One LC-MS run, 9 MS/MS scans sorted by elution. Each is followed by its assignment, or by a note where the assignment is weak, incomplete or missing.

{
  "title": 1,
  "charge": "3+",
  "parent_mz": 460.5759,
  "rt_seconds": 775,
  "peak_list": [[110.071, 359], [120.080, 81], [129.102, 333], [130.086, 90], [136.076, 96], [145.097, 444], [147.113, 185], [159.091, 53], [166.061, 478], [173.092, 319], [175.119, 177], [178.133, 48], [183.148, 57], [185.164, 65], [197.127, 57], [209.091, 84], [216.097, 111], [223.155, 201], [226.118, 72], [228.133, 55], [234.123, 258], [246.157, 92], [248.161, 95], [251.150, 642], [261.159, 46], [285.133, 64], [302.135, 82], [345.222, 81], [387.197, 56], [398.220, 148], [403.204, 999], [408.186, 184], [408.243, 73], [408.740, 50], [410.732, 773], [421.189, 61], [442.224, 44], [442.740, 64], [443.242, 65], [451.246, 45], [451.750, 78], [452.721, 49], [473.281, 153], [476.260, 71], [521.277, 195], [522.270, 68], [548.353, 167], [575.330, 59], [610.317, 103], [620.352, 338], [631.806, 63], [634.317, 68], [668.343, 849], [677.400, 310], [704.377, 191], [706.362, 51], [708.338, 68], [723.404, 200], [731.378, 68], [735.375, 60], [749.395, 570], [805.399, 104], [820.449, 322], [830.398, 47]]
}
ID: unassigned

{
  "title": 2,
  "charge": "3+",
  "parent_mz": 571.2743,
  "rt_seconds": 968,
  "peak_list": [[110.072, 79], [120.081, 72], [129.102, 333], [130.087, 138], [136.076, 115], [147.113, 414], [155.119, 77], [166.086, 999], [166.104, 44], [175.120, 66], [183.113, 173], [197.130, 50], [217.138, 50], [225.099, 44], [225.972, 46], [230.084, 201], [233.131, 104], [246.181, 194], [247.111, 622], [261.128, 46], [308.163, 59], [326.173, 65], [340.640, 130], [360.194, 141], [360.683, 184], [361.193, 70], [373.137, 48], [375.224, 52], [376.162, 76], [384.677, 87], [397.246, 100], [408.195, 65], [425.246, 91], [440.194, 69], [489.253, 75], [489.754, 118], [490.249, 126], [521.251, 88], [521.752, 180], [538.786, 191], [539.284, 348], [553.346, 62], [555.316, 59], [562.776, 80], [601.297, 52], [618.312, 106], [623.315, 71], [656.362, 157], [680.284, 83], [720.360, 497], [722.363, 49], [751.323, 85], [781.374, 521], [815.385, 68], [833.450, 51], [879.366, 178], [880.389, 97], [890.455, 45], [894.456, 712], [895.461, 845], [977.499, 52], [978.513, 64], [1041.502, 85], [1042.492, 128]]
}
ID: KQMEM[Dioxidation]AQIPSLM[Oxidation]EK - 20% or KQM[Dioxidation]EMAQIPSLM[Oxidation]EK - 20% or something unlisted - 60%
Peak assignments (top candidate): b2-H2O++ at 120.081, y1-H2O+ at 129.102, y1-NH3+ at 130.087, y1+ at 147.113, b5++ at 340.640, y6++ at 360.683, b6++ at 376.162, b7++ at 440.194, y5+ at 623.315, y6-CH4SO+ at 656.362, b5+ at 680.284, y6+ at 720.360, b6+ at 751.323, y7+ at 833.450, b7+ at 879.366

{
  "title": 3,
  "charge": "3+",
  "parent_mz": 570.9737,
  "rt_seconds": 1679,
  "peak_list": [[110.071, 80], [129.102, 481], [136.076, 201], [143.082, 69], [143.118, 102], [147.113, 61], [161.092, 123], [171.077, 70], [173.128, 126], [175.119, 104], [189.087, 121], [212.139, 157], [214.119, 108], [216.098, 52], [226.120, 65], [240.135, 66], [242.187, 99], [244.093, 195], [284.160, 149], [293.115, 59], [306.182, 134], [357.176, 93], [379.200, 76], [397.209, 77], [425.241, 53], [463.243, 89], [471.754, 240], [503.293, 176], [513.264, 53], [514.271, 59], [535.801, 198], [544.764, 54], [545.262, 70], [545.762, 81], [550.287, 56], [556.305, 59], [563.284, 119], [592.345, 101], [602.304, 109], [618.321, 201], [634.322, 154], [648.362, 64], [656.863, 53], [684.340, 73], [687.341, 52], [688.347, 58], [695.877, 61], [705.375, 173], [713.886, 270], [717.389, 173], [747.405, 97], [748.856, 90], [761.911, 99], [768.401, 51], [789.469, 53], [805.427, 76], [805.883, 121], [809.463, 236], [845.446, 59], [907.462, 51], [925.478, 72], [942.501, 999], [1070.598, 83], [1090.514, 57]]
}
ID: TSIN[Ammonia-loss]ELKPQVDQLSR - 75% or something unlisted - 25%
Peak assignments: a2+ at 161.092, b2-H2O+ at 171.077, y1+ at 175.119, b2+ at 189.087, int DQ-CO at 216.098, int PQ at 226.120, int LK at 242.187, int DQ at 244.093, b3-H2O+ at 284.160, int DQL at 357.176, y8-NH3++ at 463.243, y8++ at 471.754, y4+ at 503.293, y9++ at 535.801, y10++ at 592.345, y5+ at 618.321, y11++ at 656.863, y12++ at 705.375, y6+ at 717.389, y13++ at 761.911, y14++ at 805.427, y7+ at 845.446, y8-NH3+ at 925.478, y8+ at 942.501, y9+ at 1070.598

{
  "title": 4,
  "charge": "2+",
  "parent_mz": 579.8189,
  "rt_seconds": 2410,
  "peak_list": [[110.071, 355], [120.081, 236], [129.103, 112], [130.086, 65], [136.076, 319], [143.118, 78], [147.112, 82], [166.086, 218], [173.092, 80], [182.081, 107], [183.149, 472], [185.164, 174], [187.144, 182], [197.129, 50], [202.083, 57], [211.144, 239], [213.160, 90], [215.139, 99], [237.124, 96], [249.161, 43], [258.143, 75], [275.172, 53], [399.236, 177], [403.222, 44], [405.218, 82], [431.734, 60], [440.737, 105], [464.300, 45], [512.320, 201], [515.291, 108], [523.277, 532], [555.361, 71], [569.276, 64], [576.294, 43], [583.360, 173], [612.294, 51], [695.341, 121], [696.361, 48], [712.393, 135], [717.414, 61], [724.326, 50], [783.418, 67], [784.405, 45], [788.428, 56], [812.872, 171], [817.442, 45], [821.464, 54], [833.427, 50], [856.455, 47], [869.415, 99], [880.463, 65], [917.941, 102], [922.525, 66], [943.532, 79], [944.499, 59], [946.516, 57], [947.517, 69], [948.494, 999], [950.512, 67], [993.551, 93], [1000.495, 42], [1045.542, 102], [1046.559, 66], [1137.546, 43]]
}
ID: LPPRPPYTAF - 98%
Mods: none
Calculated monoisotopic mass: 1157.6233 Da
Order not fixed by the main ion series: P3-R4, P5-Y7
Peak assignments: immonium F at 120.081, immonium Y at 136.076, y1+ at 166.086, int TA at 173.092, a2+ at 183.149, b2+ at 211.144, y2+ at 237.124, b4+ at 464.300, y9++ at 523.277, y6+ at 695.341, b7+ at 821.464, y7-H2O+ at 833.427, b8+ at 922.525, y8+ at 948.494, b9+ at 993.551, y9+ at 1045.542

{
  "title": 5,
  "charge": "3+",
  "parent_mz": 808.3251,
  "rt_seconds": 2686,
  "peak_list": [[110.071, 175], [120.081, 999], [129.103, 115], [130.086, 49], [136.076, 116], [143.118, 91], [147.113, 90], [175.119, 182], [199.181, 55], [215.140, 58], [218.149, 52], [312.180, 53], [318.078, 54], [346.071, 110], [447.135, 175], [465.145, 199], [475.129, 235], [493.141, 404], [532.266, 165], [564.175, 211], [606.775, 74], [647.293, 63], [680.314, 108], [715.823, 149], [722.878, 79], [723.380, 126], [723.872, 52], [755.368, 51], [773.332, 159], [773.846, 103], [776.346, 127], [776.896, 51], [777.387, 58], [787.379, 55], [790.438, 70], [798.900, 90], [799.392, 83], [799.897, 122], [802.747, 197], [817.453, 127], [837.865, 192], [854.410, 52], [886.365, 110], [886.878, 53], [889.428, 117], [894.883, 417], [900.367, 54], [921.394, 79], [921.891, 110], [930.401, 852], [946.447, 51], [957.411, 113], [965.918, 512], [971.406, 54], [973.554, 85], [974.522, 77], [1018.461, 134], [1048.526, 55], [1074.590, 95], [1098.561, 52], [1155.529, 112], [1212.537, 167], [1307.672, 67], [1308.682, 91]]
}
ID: C[Pyro-carbamidomethyl]DSFAANEDAFGHEIEDGYHR - 70% or something unlisted - 30%
Peak assignments: immonium H at 110.071, immonium F at 120.081, immonium Y at 136.076, y1+ at 175.119, y2+ at 312.180, a3+ at 318.078, b3+ at 346.071, a4+ at 465.145, b4-H2O+ at 475.129, b4+ at 493.141, y4+ at 532.266, b5+ at 564.175, y10++ at 606.775, y5+ at 647.293, y11++ at 680.314, y12++ at 715.823, y13++ at 773.332, y6+ at 776.346, y14++ at 837.865, y15-NH3++ at 886.365, y7+ at 889.428, y15++ at 894.883, y16-H2O++ at 921.394, y16-NH3++ at 921.891, y16++ at 930.401, y17-NH3++ at 957.411, y17++ at 965.918, y8+ at 1018.461, y9+ at 1155.529, y10+ at 1212.537

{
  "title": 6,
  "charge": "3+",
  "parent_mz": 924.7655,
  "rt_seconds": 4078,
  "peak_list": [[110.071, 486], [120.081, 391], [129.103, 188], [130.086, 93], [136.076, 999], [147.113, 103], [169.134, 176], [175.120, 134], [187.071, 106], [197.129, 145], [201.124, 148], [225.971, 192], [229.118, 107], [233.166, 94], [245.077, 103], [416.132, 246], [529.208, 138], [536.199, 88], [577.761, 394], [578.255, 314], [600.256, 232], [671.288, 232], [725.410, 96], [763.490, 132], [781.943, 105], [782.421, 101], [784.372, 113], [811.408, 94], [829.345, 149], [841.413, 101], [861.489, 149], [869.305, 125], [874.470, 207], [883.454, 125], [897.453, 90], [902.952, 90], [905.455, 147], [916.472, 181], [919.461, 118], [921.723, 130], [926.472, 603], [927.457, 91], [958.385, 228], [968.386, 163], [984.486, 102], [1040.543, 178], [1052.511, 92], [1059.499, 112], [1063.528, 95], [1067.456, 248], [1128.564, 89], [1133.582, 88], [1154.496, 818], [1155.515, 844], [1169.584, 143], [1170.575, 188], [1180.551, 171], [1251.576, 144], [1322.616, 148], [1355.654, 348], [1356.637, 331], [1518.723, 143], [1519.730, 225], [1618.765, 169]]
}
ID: DIFVHISDIEGEYVPVEGDEMSYK isolated at M+1 - 90%
Mods: none
Calculated monoisotopic mass: 2770.2684 Da
Order not fixed by the main ion series: D1-I2, F3-I6, S7-D8, G11-E12, P15-V16, G18-Y23
Peak assignments: immonium H at 110.071, immonium F at 120.081, y1-H2O+ at 129.103, y1-NH3+ at 130.086, immonium Y at 136.076, y1+ at 147.113, a2+ at 201.124, b2+ at 229.118, y10++ at 577.761, b6+ at 725.410, y7+ at 829.345, b8+ at 927.457, y8+ at 958.385, b9+ at 1040.543, y10+ at 1154.496, b10+ at 1169.584, b12+ at 1355.654, b13+ at 1518.723, b13+ 13C at 1519.730

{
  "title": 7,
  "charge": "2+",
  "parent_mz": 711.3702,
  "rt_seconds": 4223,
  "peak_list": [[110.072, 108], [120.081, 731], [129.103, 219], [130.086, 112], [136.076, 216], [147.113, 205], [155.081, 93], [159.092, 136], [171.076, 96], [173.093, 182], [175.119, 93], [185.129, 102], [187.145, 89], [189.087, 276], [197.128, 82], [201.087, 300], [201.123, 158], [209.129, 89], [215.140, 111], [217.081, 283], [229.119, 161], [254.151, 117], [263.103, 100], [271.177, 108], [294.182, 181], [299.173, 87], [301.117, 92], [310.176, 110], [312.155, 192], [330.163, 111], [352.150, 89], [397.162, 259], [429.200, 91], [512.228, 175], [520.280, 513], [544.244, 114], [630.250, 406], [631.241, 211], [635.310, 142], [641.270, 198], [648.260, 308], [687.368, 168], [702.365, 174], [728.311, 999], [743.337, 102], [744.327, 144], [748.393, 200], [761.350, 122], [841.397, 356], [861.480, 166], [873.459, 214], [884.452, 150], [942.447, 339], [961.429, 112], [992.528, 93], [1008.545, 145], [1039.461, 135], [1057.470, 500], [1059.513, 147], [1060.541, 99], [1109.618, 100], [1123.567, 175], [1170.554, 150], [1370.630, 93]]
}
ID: [Carbamidomethyl]-QLDFILDPEFK - 70% or something unlisted - 30%
Peak assignments: immonium F at 120.081, y1-H2O+ at 129.103, y1-NH3+ at 130.086, y1+ at 147.113, a2+ at 271.177, y2+ at 294.182, b2+ at 299.173, y4+ at 520.280, b4-NH3+ at 544.244, y5+ at 635.310, prec-H2O++ at 702.365, y6+ at 748.393, y7+ at 861.480, b7-H2O+ at 884.452, y8+ at 1008.545, y9+ at 1123.567

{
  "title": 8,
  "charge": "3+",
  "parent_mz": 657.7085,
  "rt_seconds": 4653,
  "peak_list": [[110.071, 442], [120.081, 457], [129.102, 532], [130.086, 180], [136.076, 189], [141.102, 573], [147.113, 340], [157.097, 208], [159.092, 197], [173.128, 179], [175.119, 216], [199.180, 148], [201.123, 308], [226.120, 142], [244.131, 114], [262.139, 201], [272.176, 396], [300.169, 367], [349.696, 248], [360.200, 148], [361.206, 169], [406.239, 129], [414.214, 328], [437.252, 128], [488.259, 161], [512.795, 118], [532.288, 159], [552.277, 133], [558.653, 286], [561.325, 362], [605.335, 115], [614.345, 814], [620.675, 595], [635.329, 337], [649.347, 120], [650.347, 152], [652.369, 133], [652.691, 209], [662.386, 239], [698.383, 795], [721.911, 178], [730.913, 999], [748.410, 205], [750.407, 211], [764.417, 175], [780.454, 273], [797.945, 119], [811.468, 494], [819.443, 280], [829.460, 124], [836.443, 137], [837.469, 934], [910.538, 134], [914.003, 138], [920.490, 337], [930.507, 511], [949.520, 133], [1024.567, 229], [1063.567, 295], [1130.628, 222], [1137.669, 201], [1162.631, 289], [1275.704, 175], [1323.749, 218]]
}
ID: GVSVTVLSPPITAIFQGQR isolated at M+1 - 50% or GVSVTVLSPPITALFQGQR isolated at M+1 - 50%
Peak assignments (top candidate): immonium F at 120.081, a2+ at 129.102, b2+ at 157.097, y1+ at 175.119, b3-H2O+ at 226.120, b3+ at 244.131, y3+ at 360.200, y4+ at 488.259, y11-H2O++ at 605.335, y11++ at 614.345, y5+ at 635.329, y12-NH3++ at 649.347, y6+ at 748.410, y7+ at 819.443, y8+ at 920.490, y10+ at 1130.628

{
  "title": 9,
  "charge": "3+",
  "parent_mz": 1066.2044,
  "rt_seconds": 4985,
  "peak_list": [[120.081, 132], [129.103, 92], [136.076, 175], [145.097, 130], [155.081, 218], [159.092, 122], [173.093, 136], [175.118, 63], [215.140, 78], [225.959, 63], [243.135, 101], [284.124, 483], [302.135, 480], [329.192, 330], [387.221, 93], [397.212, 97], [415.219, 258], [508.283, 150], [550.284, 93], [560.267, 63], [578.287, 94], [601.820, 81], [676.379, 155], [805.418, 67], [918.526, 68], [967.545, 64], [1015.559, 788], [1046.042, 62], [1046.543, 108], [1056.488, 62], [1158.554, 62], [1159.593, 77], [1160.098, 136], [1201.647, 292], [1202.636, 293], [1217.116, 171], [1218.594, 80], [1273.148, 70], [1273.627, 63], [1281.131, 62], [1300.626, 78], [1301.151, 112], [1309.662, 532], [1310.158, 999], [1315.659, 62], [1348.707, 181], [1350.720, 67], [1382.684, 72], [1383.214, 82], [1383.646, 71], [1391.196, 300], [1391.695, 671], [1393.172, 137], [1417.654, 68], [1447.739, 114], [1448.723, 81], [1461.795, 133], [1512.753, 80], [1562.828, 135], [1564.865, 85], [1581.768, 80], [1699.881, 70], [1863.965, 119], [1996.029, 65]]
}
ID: ATELYGQDNIEVYHTLFWPLEFTVPGR isolated at M+1 - 99%
Mods: none
Calculated monoisotopic mass: 3194.5713 Da
Order not fixed by the main ion series: A1-T2, N9-I10, E11-Y13, P19-L20, F22-V24, P25-G26
Peak assignments: immonium F at 120.081, immonium Y at 136.076, a2+ at 145.097, b2-H2O+ at 155.081, immonium W at 159.092, b2+ at 173.093, y1+ at 175.118, int TL at 215.140, int EL at 243.135, b3-H2O+ at 284.124, b3+ at 302.135, y3+ at 329.192, a4+ at 387.221, b4-H2O+ at 397.212, b4+ at 415.219, y9++ at 508.283, a5+ at 550.284, b5-H2O+ at 560.267, b5+ at 578.287, y6+ at 676.379, y7+ at 805.418, y9+ at 1015.559, y17++ at 1046.042, y17++ 13C at 1046.543, y19++ at 1159.593, y19++ 13C at 1160.098, y10+ at 1201.647, y20++ at 1217.116, y21++ at 1281.131, y22-H2O++ at 1300.626, y22-NH3++ at 1301.151, y22++ at 1309.662, y22++ 13C at 1310.158, y11+ at 1348.707, y23-NH3++ at 1382.684, y23++ at 1391.196, y23++ 13C at 1391.695, y24++ at 1447.739, y12+ at 1461.795, y13+ at 1562.828, y14+ at 1699.881

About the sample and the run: The sample derives from Scophthalmus maximus. Sample details: material: liver lipid droplets; time: 48 hours post-injection; treatment: PBS injection (control). Peptides were produced with trypsin as the protease. For these measurements the instrument was Q Exactive HF and fragmentation was done by HCD.